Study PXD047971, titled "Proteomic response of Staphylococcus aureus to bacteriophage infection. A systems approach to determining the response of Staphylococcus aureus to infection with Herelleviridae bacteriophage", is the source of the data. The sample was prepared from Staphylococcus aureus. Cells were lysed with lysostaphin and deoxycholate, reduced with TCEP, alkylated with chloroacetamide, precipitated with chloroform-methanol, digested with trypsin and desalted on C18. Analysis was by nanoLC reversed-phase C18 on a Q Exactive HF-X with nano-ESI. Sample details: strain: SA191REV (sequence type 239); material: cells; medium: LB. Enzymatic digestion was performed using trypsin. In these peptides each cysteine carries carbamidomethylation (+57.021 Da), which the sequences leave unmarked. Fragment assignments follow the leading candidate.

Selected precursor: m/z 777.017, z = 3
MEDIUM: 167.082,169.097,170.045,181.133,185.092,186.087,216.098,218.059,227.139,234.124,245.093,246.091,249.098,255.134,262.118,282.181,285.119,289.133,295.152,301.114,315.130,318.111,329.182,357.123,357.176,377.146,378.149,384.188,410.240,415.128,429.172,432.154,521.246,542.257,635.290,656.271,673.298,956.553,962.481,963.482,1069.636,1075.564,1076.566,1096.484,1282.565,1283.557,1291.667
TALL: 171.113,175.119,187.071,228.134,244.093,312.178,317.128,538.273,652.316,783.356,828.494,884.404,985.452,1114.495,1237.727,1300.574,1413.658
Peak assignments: y1 175.119 | y2 312.178 | y4 538.273 | y5 652.316 | y6 783.356 | y7 884.404 | y8 985.452 | y9 1114.495 | y10 1300.574 | y11 1413.658 | b2 171.113 | b3 228.134 | b4 357.176 | b7 673.298 | y2-NH3 295.152 | y4-NH3 521.246 | y5-NH3 635.290 | y9-H2O 1096.484 | y10-H2O 1282.565 | y10-NH3 1283.557 | b7-NH3 656.271 | a4 329.182 | internal NA 186.087 | internal GE 187.071 | internal DQ-CO 216.098 | internal DQ 244.093 | internal MN 246.091 | internal NAD 301.114 | internal ADQ 315.130 | internal GEM 318.111 | internal NADQ 429.172 | internal GEMN 432.154
Candidates, best first:
  GLGEMNADQLWETTMNPEHR (0.99)
Mods: none | Chemical formula: C97H149N29O34S2 | Calculated mass: 2328.0263 Da | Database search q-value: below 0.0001 | Order not fixed by the main ion series: G1-L2, M5-A7, D8-Q9, P17-E18
Looks chimeric with: CGVPAIQPVLSGLSR (2+, m/z 777.43): b2 218.059 | b3 317.128 | y8 828.494 | y9 956.553 | y10 1069.636 | y12 1237.727